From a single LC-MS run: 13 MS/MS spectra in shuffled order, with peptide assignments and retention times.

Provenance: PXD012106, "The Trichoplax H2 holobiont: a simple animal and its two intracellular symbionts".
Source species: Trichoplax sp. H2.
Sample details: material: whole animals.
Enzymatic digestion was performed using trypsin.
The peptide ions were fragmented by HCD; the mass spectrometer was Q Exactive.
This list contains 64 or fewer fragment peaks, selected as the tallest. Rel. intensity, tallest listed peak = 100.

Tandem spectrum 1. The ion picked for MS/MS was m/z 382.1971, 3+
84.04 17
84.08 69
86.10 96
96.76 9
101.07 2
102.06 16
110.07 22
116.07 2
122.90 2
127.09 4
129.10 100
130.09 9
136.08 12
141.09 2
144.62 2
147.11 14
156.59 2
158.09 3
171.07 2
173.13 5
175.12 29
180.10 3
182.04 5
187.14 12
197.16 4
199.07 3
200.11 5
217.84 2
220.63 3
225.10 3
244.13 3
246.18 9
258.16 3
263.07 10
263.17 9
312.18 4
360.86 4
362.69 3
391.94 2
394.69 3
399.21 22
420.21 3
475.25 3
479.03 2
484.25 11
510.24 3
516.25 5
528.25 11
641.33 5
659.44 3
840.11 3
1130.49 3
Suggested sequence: LKDM[Oxidation]LESHR
Confidence: secure, 99%
Lower-ranked matches: nothing close
Ions assigned:
84.04 17 E-H2O immonium
84.08 69 K-NH3 immonium
86.10 96 L/I immonium
96.76 9 unassigned
101.07 2 unassigned
102.06 16 E immonium
110.07 22 H immonium
116.07 2 unassigned
122.90 2 unassigned
127.09 4 unassigned
129.10 100 unassigned
130.09 9 unassigned
136.08 12 unassigned
141.09 2 unassigned
144.62 2 unassigned
147.11 14 unassigned
156.59 2 y2 2+
158.09 3 y1-NH3
171.07 2 unassigned
173.13 5 unassigned
175.12 29 y1
180.10 3 unassigned
182.04 5 unassigned
187.14 12 unassigned
197.16 4 unassigned
199.07 3 unassigned
200.11 5 y3 2+
217.84 2 unassigned
220.63 3 unassigned
225.10 3 unassigned
244.13 3 unassigned
246.18 9 unassigned
258.16 3 unassigned
263.07 10 unassigned
263.17 9 unassigned
312.18 4 y2
360.86 4 precursor-CH4SO 3+
362.69 3 y6-CH4SO 2+
391.94 2 unassigned
394.69 3 y6 2+
399.21 22 y3
420.21 3 unassigned
475.25 3 unassigned
479.03 2 unassigned
484.25 11 y8-CH4SO 2+
510.24 3 y4-H2O
516.25 5 y8 2+
528.25 11 y4
641.33 5 y5
659.44 3 unassigned
840.11 3 unassigned
1130.49 3 unassigned
Elution time: 38.4 minutes

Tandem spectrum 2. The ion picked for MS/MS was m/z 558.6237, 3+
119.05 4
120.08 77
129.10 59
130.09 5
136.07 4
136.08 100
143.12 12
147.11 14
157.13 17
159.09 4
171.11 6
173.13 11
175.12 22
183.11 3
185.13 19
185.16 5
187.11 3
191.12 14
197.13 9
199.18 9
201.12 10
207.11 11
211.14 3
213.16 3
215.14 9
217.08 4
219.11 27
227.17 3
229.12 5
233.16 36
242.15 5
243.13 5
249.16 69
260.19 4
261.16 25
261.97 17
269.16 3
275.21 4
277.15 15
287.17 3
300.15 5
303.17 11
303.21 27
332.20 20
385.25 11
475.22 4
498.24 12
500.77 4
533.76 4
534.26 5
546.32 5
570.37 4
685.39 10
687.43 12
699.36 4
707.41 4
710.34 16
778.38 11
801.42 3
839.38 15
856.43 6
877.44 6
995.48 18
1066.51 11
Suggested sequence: YLFALAGVEYEDKR
Confidence: secure, 99%
Lower-ranked matches: nothing close
Ions assigned:
119.05 4 unassigned
120.08 77 F immonium
129.10 59 unassigned
130.09 5 unassigned
136.07 4 unassigned
136.08 100 Y immonium
143.12 12 unassigned
147.11 14 unassigned
157.13 17 int(AL-CO)
159.09 4 unassigned
171.11 6 unassigned
173.13 11 unassigned
175.12 22 y1
183.11 3 unassigned
185.13 19 int(AL)
185.16 5 unassigned
187.11 3 unassigned
191.12 14 int(FA-CO)
197.13 9 unassigned
199.18 9 unassigned
201.12 10 int(VE-CO)
207.11 11 unassigned
211.14 3 unassigned
213.16 3 unassigned
215.14 9 unassigned
217.08 4 unassigned
219.11 27 int(FA)
227.17 3 unassigned
229.12 5 int(VE)
233.16 36 int(LF-CO)
242.15 5 int(LAG)
243.13 5 unassigned
249.16 69 a2
260.19 4 unassigned
261.16 25 int(LF)
261.97 17 unassigned
269.16 3 unassigned
275.21 4 unassigned
277.15 15 b2
287.17 3 unassigned
300.15 5 unassigned
303.17 11 unassigned
303.21 27 y2
332.20 20 int(LFA)
385.25 11 unassigned
475.22 4 unassigned
498.24 12 y8 2+
500.77 4 unassigned
533.76 4 y9 2+
534.26 5 y9 2+ isotope
546.32 5 unassigned
570.37 4 unassigned
685.39 10 unassigned
687.43 12 unassigned
699.36 4 y12 2+
707.41 4 unassigned
710.34 16 y5
778.38 11 unassigned
801.42 3 unassigned
839.38 15 y6
856.43 6 unassigned
877.44 6 unassigned
995.48 18 y8
1066.51 11 y9
Elution time: 392.2 minutes

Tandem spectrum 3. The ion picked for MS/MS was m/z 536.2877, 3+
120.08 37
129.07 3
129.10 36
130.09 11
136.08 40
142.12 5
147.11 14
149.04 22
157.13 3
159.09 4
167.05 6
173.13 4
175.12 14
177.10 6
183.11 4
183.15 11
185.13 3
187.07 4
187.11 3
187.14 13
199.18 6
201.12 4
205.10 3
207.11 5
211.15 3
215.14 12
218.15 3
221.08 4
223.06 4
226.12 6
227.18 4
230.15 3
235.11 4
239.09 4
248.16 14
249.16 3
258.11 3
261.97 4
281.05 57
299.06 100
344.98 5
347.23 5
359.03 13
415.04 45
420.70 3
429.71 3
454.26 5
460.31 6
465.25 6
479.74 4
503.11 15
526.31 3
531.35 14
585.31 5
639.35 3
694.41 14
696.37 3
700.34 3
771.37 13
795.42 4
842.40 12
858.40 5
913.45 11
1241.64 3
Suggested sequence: KPDIMADAAYAIVTK
Confidence: secure, 99%
Lower-ranked matches: nothing close
Ions assigned:
120.08 37 unassigned
129.07 3 unassigned
129.10 36 y1-H2O
130.09 11 y1-NH3
136.08 40 Y immonium
142.12 5 unassigned
147.11 14 y1
149.04 22 unassigned
157.13 3 unassigned
159.09 4 unassigned
167.05 6 unassigned
173.13 4 unassigned
175.12 14 unassigned
177.10 6 unassigned
183.11 4 unassigned
183.15 11 unassigned
185.13 3 unassigned
187.07 4 unassigned
187.11 3 unassigned
187.14 13 unassigned
199.18 6 unassigned
201.12 4 unassigned
205.10 3 unassigned
207.11 5 unassigned
211.15 3 unassigned
215.14 12 unassigned
218.15 3 unassigned
221.08 4 unassigned
223.06 4 unassigned
226.12 6 unassigned
227.18 4 unassigned
230.15 3 y2-H2O
235.11 4 unassigned
239.09 4 unassigned
248.16 14 y2
249.16 3 unassigned
258.11 3 int(ADA)
261.97 4 unassigned
281.05 57 unassigned
299.06 100 unassigned
344.98 5 unassigned
347.23 5 y3
359.03 13 unassigned
415.04 45 unassigned
420.70 3 unassigned
429.71 3 unassigned
454.26 5 b4
460.31 6 y4
465.25 6 unassigned
479.74 4 unassigned
503.11 15 unassigned
526.31 3 unassigned
531.35 14 y5
585.31 5 b5
639.35 3 unassigned
694.41 14 y6
696.37 3 unassigned
700.34 3 unassigned
771.37 13 b7
795.42 4 unassigned
842.40 12 b8
858.40 5 unassigned
913.45 11 b9
1241.64 3 unassigned
Elution time: 377.7 minutes

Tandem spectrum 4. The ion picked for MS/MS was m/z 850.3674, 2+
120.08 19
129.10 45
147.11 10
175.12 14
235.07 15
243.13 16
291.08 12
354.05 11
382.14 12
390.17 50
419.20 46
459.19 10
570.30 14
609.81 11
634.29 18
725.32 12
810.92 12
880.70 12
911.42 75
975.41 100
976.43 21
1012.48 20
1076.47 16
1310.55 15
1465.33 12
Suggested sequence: LEM[Oxidation]SFTPEDGSAPM[Oxidation]R
Confidence: secure, 99%
Lower-ranked matches: nothing close
Ions assigned:
120.08 19 F immonium
129.10 45 unassigned
147.11 10 unassigned
175.12 14 y1
235.07 15 int(M[Oxidation]S)
243.13 16 b2
291.08 12 unassigned
354.05 11 unassigned
382.14 12 int(M[Oxidation]SF)
390.17 50 b3
419.20 46 y3
459.19 10 b4-H2O
570.30 14 y6-CH4SO
609.81 11 unassigned
634.29 18 y6
725.32 12 b6
810.92 12 unassigned
880.70 12 unassigned
911.42 75 y9-CH4SO
975.41 100 y9
976.43 21 unassigned
1012.48 20 unassigned
1076.47 16 y10
1310.55 15 y12
1465.33 12 unassigned
Elution time: 119.7 minutes

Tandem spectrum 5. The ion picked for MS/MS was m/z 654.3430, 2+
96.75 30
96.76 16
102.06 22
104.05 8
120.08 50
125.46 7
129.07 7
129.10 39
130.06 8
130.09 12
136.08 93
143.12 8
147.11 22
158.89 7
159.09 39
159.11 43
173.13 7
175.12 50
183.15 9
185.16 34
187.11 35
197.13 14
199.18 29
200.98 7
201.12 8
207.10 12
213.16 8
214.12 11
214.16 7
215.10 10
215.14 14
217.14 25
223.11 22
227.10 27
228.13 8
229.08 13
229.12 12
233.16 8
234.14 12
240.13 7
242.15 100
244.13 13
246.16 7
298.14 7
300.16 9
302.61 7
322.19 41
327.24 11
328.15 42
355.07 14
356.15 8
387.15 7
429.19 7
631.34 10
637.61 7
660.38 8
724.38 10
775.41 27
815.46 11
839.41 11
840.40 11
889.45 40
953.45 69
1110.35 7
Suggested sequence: AGLINDAFM[Oxidation]LAR
Confidence: secure, 99%
Lower-ranked matches: nothing close
Ions assigned:
96.75 30 unassigned
96.76 16 unassigned
102.06 22 unassigned
104.05 8 M immonium
120.08 50 F immonium
125.46 7 unassigned
129.07 7 b2
129.10 39 unassigned
130.06 8 unassigned
130.09 12 unassigned
136.08 93 unassigned
143.12 8 unassigned
147.11 22 unassigned
158.89 7 unassigned
159.09 39 unassigned
159.11 43 unassigned
173.13 7 unassigned
175.12 50 y1
183.15 9 unassigned
185.16 34 unassigned
187.11 35 unassigned
197.13 14 unassigned
199.18 29 unassigned
200.98 7 unassigned
201.12 8 unassigned
207.10 12 unassigned
213.16 8 unassigned
214.12 11 unassigned
214.16 7 a3
215.10 10 unassigned
215.14 14 unassigned
217.14 25 unassigned
223.11 22 unassigned
227.10 27 unassigned
228.13 8 unassigned
229.08 13 unassigned
229.12 12 unassigned
233.16 8 unassigned
234.14 12 unassigned
240.13 7 unassigned
242.15 100 b3
244.13 13 unassigned
246.16 7 y2
298.14 7 unassigned
300.16 9 unassigned
302.61 7 unassigned
322.19 41 unassigned
327.24 11 unassigned
328.15 42 unassigned
355.07 14 unassigned
356.15 8 unassigned
387.15 7 unassigned
429.19 7 unassigned
631.34 10 unassigned
637.61 7 unassigned
660.38 8 y6-CH4SO
724.38 10 y6
775.41 27 y7-CH4SO
815.46 11 unassigned
839.41 11 y7
840.40 11 unassigned
889.45 40 y8-CH4SO
953.45 69 y8
1110.35 7 unassigned
Elution time: 335.6 minutes

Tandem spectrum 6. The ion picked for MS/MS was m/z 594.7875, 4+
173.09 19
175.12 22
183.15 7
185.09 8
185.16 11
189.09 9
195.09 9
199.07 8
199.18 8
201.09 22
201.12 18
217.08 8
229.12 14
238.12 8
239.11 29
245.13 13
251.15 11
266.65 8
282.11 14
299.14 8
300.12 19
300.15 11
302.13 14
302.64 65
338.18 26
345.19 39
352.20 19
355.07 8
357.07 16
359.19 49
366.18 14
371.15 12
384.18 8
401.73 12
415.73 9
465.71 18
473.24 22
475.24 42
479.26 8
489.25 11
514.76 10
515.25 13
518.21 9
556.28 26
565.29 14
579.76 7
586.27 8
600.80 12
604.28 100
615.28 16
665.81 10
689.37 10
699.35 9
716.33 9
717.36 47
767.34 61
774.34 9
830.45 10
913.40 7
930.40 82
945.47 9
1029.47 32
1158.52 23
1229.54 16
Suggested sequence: THLHDLIDTTAEVYYEHYR
Confidence: secure, 99%
Lower-ranked matches: nothing close
Ions assigned:
173.09 19 int(TA)
175.12 22 y1
183.15 7 unassigned
185.09 8 unassigned
185.16 11 unassigned
189.09 9 int(DT-CO)
195.09 9 unassigned
199.07 8 int(DT-H2O)
199.18 8 unassigned
201.09 22 int(AE)
201.12 18 int(DL-CO)
217.08 8 int(DT)
229.12 14 int(DL)
238.12 8 y3 2+
239.11 29 b2
245.13 13 b4 2+
251.15 11 int(HL)
266.65 8 unassigned
282.11 14 unassigned
299.14 8 unassigned
300.12 19 unassigned
300.15 11 int(AEV)
302.13 14 int(TAE)
302.64 65 b5 2+
338.18 26 y2
345.19 39 unassigned
352.20 19 b3
355.07 8 unassigned
357.07 16 unassigned
359.19 49 b6 2+
366.18 14 int(LHD)
371.15 12 unassigned
384.18 8 y5 2+
401.73 12 unassigned
415.73 9 b7 2+
465.71 18 y6 2+
473.24 22 b8 2+
475.24 42 y3
479.26 8 int(LHDL)
489.25 11 b4
514.76 10 b9-H2O 2+
515.25 13 unassigned
518.21 9 unassigned
556.28 26 unassigned
565.29 14 b10-H2O 2+
579.76 7 y8 2+
586.27 8 b5-H2O
600.80 12 b11-H2O 2+
604.28 100 b5
615.28 16 y9 2+
665.81 10 y10 2+
689.37 10 a6
699.35 9 b6-H2O
716.33 9 y11 2+
717.36 47 b6
767.34 61 y5
774.34 9 unassigned
830.45 10 b7
913.40 7 unassigned
930.40 82 y6
945.47 9 b8
1029.47 32 y7
1158.52 23 y8
1229.54 16 y9
Elution time: 411.0 minutes

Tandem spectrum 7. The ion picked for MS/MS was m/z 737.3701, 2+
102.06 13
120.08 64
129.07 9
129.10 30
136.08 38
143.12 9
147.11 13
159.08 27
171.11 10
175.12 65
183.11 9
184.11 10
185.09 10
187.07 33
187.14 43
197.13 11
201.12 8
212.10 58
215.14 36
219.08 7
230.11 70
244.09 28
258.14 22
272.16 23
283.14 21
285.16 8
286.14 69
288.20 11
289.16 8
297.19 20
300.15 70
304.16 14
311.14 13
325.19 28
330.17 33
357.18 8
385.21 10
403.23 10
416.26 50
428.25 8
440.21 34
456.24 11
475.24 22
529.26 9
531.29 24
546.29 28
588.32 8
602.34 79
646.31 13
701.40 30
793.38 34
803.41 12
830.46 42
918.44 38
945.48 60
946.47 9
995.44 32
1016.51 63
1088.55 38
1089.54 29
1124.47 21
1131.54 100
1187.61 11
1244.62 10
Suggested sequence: GATLDADEVWGALR
Confidence: secure, 99%
Lower-ranked matches: nothing close
Ions assigned:
102.06 13 E immonium
120.08 64 unassigned
129.07 9 b2
129.10 30 unassigned
136.08 38 unassigned
143.12 9 unassigned
147.11 13 unassigned
159.08 27 unassigned
171.11 10 unassigned
175.12 65 y1
183.11 9 unassigned
184.11 10 unassigned
185.09 10 unassigned
187.07 33 unassigned
187.14 43 int(TL-CO)
197.13 11 int(TL-H2O)
201.12 8 unassigned
212.10 58 b3-H2O
215.14 36 int(TL)
219.08 7 unassigned
230.11 70 b3
244.09 28 unassigned
258.14 22 unassigned
272.16 23 unassigned
283.14 21 unassigned
285.16 8 unassigned
286.14 69 unassigned
288.20 11 y2
289.16 8 unassigned
297.19 20 unassigned
300.15 70 unassigned
304.16 14 unassigned
311.14 13 unassigned
325.19 28 b4-H2O
330.17 33 int(TLD)
357.18 8 unassigned
385.21 10 unassigned
403.23 10 unassigned
416.26 50 y4
428.25 8 unassigned
440.21 34 b5-H2O
456.24 11 unassigned
475.24 22 unassigned
529.26 9 b6
531.29 24 unassigned
546.29 28 unassigned
588.32 8 unassigned
602.34 79 y5
646.31 13 unassigned
701.40 30 y6
793.38 34 unassigned
803.41 12 unassigned
830.46 42 y7
918.44 38 unassigned
945.48 60 y8
946.47 9 unassigned
995.44 32 unassigned
1016.51 63 y9
1088.55 38 unassigned
1089.54 29 unassigned
1124.47 21 unassigned
1131.54 100 y10
1187.61 11 unassigned
1244.62 10 y11
Probably co-isolated: DAIITGLNEC[Carbamidomethyl]ESDFDQVER/3 at m/z 737.67, with b2 187.07, b3 300.15, y2 304.16, y3 403.23, y4 531.29, y5 646.31, y6 793.38, y8 995.44
Elution time: 259.0 minutes

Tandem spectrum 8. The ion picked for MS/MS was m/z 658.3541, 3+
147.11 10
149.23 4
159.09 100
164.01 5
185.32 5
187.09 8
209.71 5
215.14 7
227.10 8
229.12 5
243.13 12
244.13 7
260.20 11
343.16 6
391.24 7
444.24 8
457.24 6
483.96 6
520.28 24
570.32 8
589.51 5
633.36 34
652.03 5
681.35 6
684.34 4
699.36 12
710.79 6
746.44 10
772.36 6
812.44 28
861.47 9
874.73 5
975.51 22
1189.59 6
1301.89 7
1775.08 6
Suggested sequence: KDNVLELWNDLIEMIK
Confidence: secure, 99%
Lower-ranked matches: nothing close
Ions assigned:
147.11 10 y1
149.23 4 unassigned
159.09 100 W immonium
164.01 5 unassigned
185.32 5 unassigned
187.09 8 unassigned
209.71 5 unassigned
215.14 7 int(LE-CO)
227.10 8 b2-NH3
229.12 5 int(DL)
243.13 12 int(LE)
244.13 7 b2
260.20 11 y2
343.16 6 int(NDL)
391.24 7 y3
444.24 8 unassigned
457.24 6 b4
483.96 6 unassigned
520.28 24 y4
570.32 8 b5
589.51 5 unassigned
633.36 34 y5
652.03 5 unassigned
681.35 6 b6-H2O
684.34 4 unassigned
699.36 12 b6
710.79 6 unassigned
746.44 10 y6
772.36 6 unassigned
812.44 28 b7
861.47 9 y7
874.73 5 unassigned
975.51 22 y8
1189.59 6 unassigned
1301.89 7 unassigned
1775.08 6 unassigned
Elution time: 426.3 minutes

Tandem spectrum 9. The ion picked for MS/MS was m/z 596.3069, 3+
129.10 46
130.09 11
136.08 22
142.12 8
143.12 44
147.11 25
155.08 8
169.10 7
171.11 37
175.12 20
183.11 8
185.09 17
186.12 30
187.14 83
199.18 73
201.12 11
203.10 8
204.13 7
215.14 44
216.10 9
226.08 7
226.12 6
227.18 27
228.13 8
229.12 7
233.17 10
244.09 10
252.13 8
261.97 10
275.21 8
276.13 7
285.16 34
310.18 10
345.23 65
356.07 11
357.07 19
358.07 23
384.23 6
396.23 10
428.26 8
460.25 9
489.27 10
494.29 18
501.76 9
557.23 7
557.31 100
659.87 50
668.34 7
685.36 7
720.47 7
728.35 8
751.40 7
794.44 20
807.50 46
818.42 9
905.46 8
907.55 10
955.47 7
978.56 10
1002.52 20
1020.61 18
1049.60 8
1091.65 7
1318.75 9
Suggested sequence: LTTEDPALNFQPDIGR
Confidence: secure, 99%
Lower-ranked matches: nothing close
Ions assigned:
129.10 46 unassigned
130.09 11 unassigned
136.08 22 unassigned
142.12 8 unassigned
143.12 44 unassigned
147.11 25 unassigned
155.08 8 unassigned
169.10 7 unassigned
171.11 37 unassigned
175.12 20 y1
183.11 8 unassigned
185.09 17 unassigned
186.12 30 unassigned
187.14 83 a2
199.18 73 unassigned
201.12 11 unassigned
203.10 8 unassigned
204.13 7 unassigned
215.14 44 b2
216.10 9 unassigned
226.08 7 unassigned
226.12 6 unassigned
227.18 27 unassigned
228.13 8 unassigned
229.12 7 unassigned
233.17 10 unassigned
244.09 10 unassigned
252.13 8 unassigned
261.97 10 unassigned
275.21 8 unassigned
276.13 7 unassigned
285.16 34 unassigned
310.18 10 unassigned
345.23 65 y3
356.07 11 unassigned
357.07 19 unassigned
358.07 23 unassigned
384.23 6 unassigned
396.23 10 int(PALN)
428.26 8 unassigned
460.25 9 y4
489.27 10 unassigned
494.29 18 unassigned
501.76 9 unassigned
557.23 7 unassigned
557.31 100 y5
659.87 50 unassigned
668.34 7 y6-NH3
685.36 7 y6
720.47 7 unassigned
728.35 8 b7
751.40 7 unassigned
794.44 20 unassigned
807.50 46 unassigned
818.42 9 unassigned
905.46 8 unassigned
907.55 10 unassigned
955.47 7 b9
978.56 10 unassigned
1002.52 20 unassigned
1020.61 18 unassigned
1049.60 8 unassigned
1091.65 7 unassigned
1318.75 9 unassigned
Probably co-isolated: TITLEVEPSDTIENVK/3 at m/z 596.65, with y1 147.11, y4 489.27, y7 818.42, y8 905.46, y9 1002.52
Elution time: 234.7 minutes

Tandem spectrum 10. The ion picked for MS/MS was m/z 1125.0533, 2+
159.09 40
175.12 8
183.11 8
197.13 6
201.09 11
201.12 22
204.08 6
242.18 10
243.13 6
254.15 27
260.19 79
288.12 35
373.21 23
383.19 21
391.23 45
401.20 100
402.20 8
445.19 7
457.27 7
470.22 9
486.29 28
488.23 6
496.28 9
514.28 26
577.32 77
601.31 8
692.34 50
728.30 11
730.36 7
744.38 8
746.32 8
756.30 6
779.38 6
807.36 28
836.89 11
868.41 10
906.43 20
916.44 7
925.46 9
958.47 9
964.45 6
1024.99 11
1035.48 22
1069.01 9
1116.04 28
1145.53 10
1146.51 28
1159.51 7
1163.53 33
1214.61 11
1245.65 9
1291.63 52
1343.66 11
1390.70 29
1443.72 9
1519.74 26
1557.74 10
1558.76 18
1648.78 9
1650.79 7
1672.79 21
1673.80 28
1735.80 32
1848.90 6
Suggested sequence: LSAEISEEVKQEVDDWMLK
Confidence: secure, 99%
Lower-ranked matches: nothing close
Ions assigned:
159.09 40 W immonium
175.12 8 unassigned
183.11 8 b2-H2O
197.13 6 unassigned
201.09 11 int(AE)
201.12 22 b2
204.08 6 unassigned
242.18 10 y2-H2O
243.13 6 int(EI)
254.15 27 b3-H2O
260.19 79 y2
288.12 35 int(SAE)
373.21 23 a4
383.19 21 b4-H2O
391.23 45 y3
401.20 100 b4
402.20 8 unassigned
445.19 7 int(SEEV)
457.27 7 unassigned
470.22 9 unassigned
486.29 28 a5
488.23 6 unassigned
496.28 9 b5-H2O
514.28 26 b5
577.32 77 y4
601.31 8 b6
692.34 50 y5
728.30 11 unassigned
730.36 7 b7
744.38 8 unassigned
746.32 8 unassigned
756.30 6 unassigned
779.38 6 b14 2+
807.36 28 y6
836.89 11 b15 2+
868.41 10 y14 2+
906.43 20 y7
916.44 7 y15-NH3 2+
925.46 9 unassigned
958.47 9 b9
964.45 6 unassigned
1024.99 11 y17 2+
1035.48 22 y8
1069.01 9 unassigned
1116.04 28 precursor-H2O 2+
1145.53 10 y9-H2O
1146.51 28 y9-NH3
1159.51 7 unassigned
1163.53 33 y9
1214.61 11 b11
1245.65 9 unassigned
1291.63 52 y10
1343.66 11 b12
1390.70 29 y11
1443.72 9 unassigned
1519.74 26 y12
1557.74 10 b14
1558.76 18 unassigned
1648.78 9 y13
1650.79 7 unassigned
1672.79 21 b15
1673.80 28 b15 isotope
1735.80 32 y14
1848.90 6 y15
Elution time: 410.7 minutes

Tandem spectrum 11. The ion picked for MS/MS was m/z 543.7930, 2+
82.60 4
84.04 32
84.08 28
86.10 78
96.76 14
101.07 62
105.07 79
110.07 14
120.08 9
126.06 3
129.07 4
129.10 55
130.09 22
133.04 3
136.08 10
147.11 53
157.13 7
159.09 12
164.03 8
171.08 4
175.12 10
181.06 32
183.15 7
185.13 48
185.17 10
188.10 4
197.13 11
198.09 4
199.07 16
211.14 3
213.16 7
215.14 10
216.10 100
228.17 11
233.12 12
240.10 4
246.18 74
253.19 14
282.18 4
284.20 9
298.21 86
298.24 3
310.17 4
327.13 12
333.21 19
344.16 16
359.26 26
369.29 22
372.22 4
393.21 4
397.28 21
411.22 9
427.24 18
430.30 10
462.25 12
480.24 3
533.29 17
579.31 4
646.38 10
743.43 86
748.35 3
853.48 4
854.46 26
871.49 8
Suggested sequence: SQQPLAESVK
Confidence: secure, 99%
Lower-ranked matches: nothing close
Ions assigned:
82.60 4 unassigned
84.04 32 E-H2O immonium
84.08 28 K-NH3 immonium
86.10 78 L/I immonium
96.76 14 unassigned
101.07 62 Q immonium
105.07 79 unassigned
110.07 14 unassigned
120.08 9 unassigned
126.06 3 unassigned
129.07 4 unassigned
129.10 55 y1-H2O
130.09 22 y1-NH3
133.04 3 unassigned
136.08 10 unassigned
147.11 53 y1
157.13 7 int(LA-CO)
159.09 12 unassigned
164.03 8 unassigned
171.08 4 unassigned
175.12 10 unassigned
181.06 32 unassigned
183.15 7 int(PL-CO)
185.13 48 int(LA)
185.17 10 unassigned
188.10 4 a2
197.13 11 unassigned
198.09 4 b2-H2O
199.07 16 b2-NH3
211.14 3 int(PL)
213.16 7 unassigned
215.14 10 unassigned
216.10 100 b2
228.17 11 y2-H2O
233.12 12 unassigned
240.10 4 unassigned
246.18 74 y2
253.19 14 unassigned
282.18 4 int(PLA)
284.20 9 unassigned
298.21 86 unassigned
298.24 3 unassigned
310.17 4 unassigned
327.13 12 b3-NH3
333.21 19 y3
344.16 16 b3
359.26 26 unassigned
369.29 22 unassigned
372.22 4 y7 2+
393.21 4 unassigned
397.28 21 unassigned
411.22 9 int(PLAE)
427.24 18 y8-H2O 2+
430.30 10 unassigned
462.25 12 y4
480.24 3 unassigned
533.29 17 y5
579.31 4 unassigned
646.38 10 y6
743.43 86 y7
748.35 3 unassigned
853.48 4 y8-H2O
854.46 26 y8-NH3
871.49 8 y8
Elution time: 60.9 minutes

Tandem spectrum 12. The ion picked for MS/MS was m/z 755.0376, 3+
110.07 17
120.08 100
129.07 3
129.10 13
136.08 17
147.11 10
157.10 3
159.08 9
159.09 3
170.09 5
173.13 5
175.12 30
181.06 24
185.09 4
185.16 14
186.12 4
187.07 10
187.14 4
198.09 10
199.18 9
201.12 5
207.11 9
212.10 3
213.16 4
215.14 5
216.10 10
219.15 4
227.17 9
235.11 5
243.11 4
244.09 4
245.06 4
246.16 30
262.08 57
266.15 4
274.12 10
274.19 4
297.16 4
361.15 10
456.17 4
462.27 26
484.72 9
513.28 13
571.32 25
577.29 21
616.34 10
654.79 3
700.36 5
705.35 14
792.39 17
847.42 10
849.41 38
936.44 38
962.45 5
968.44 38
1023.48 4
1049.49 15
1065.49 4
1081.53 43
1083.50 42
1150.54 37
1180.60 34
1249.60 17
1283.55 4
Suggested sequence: VIYHPNEDIVFSGSQDSTVR
Confidence: secure, 99%
Lower-ranked matches: nothing close
Ions assigned:
110.07 17 H immonium
120.08 100 F immonium
129.07 3 unassigned
129.10 13 unassigned
136.08 17 Y immonium
147.11 10 unassigned
157.10 3 unassigned
159.08 9 unassigned
159.09 3 unassigned
170.09 5 unassigned
173.13 5 int(TV-CO)
175.12 30 y1
181.06 24 unassigned
185.09 4 unassigned
185.16 14 a2
186.12 4 unassigned
187.07 10 unassigned
187.14 4 unassigned
198.09 10 int(SQ-H2O)
199.18 9 unassigned
201.12 5 int(TV)
207.11 9 int(FS-CO)
212.10 3 int(PN)
213.16 4 b2
215.14 5 unassigned
216.10 10 int(SQ)
219.15 4 unassigned
227.17 9 unassigned
235.11 5 int(FS)
243.11 4 unassigned
244.09 4 int(NE)
245.06 4 unassigned
246.16 30 unassigned
262.08 57 unassigned
266.15 4 unassigned
274.12 10 unassigned
274.19 4 y2
297.16 4 unassigned
361.15 10 unassigned
456.17 4 int(PNED)
462.27 26 y4
484.72 9 b8 2+
513.28 13 b4
571.32 25 unassigned
577.29 21 y5
616.34 10 unassigned
654.79 3 unassigned
700.36 5 unassigned
705.35 14 y6
792.39 17 y7
847.42 10 unassigned
849.41 38 y8
936.44 38 y9
962.45 5 unassigned
968.44 38 b8
1023.48 4 unassigned
1049.49 15 unassigned
1065.49 4 y10-H2O
1081.53 43 b9
1083.50 42 y10
1150.54 37 unassigned
1180.60 34 b10
1249.60 17 unassigned
1283.55 4 unassigned
Probably co-isolated: NM[Oxidation]VTSDFEPLDAR/2 at m/z 755.85, with y2 246.16, b2 262.08, b3 361.15, y5 571.32, y6 700.36, y8 962.45, y9 1049.49, y10 1150.54, y11 1249.60
Elution time: 173.2 minutes

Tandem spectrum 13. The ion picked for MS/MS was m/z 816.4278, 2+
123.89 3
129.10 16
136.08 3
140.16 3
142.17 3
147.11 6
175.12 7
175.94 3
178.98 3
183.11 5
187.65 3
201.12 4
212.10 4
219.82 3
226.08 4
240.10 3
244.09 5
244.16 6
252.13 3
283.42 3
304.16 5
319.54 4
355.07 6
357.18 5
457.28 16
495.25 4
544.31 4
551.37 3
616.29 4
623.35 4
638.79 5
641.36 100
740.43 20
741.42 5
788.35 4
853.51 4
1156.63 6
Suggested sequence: ISSSTSSELVPSPNVK
Confidence: secure, 99%
Lower-ranked matches: nothing close
Ions assigned:
123.89 3 unassigned
129.10 16 y1-H2O
136.08 3 unassigned
140.16 3 unassigned
142.17 3 unassigned
147.11 6 y1
175.12 7 unassigned
175.94 3 unassigned
178.98 3 unassigned
183.11 5 b2-H2O
187.65 3 unassigned
201.12 4 b2
212.10 4 int(PN)
219.82 3 unassigned
226.08 4 unassigned
240.10 3 unassigned
244.09 5 unassigned
244.16 6 unassigned
252.13 3 unassigned
283.42 3 unassigned
304.16 5 unassigned
319.54 4 unassigned
355.07 6 unassigned
357.18 5 b4-H2O
457.28 16 y4
495.25 4 int(PSPNV)
544.31 4 y5
551.37 3 unassigned
616.29 4 unassigned
623.35 4 y6-H2O
638.79 5 unassigned
641.36 100 y6
740.43 20 y7
741.42 5 unassigned
788.35 4 unassigned
853.51 4 y8
1156.63 6 y11
Elution time: 140.3 minutes